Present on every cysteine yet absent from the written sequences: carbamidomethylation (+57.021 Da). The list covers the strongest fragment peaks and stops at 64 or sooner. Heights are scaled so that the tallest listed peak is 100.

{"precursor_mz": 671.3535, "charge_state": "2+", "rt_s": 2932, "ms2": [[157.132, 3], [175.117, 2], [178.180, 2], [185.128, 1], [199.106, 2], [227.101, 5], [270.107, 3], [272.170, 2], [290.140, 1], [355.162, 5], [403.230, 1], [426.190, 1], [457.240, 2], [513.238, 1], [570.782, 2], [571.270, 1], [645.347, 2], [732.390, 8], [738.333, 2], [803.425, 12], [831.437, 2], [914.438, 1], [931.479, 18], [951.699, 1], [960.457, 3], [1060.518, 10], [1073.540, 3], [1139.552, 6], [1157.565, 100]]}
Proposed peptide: ALPEQASELLDR
Confidence: 99%
Modifications: none | Formula: C57H96N16O21 | Bonds covered: 9 of 11 | Protein: LOBE (PRAS40, Q7JXA2) | Location: 253-264 | Protein's organism: Drosophila melanogaster | Order not fixed by the main ion series: A1-L2, E8-L9
Fragment ions: y1 +R = 175.117; y2 +D = 290.140; y3 +L = 403.230; y5 +EL = 645.347; y6 +S = 732.390; y7 +A = 803.425; y8 +Q = 931.479; y9 +E = 1060.518; y10 +P = 1157.565; b2 +AL = 185.128; y8-NH3 = 914.438; y8-H2O++ = 457.240; y10-H2O = 1139.552; y10-NH3++ = 570.782; a2 = 157.132; int(PE-CO) = 199.106; int(PE) = 227.101; int(PEQ) = 355.162

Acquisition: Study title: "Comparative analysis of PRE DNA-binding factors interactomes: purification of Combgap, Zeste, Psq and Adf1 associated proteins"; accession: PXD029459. The material is from Drosophila melanogaster. Experimental condition: strain: S2 cells; material: nuclear extract; extract: immunoprecipitation eluate. The digest was prepared with trypsin. Instrument for these spectra: Orbitrap Fusion Lumos.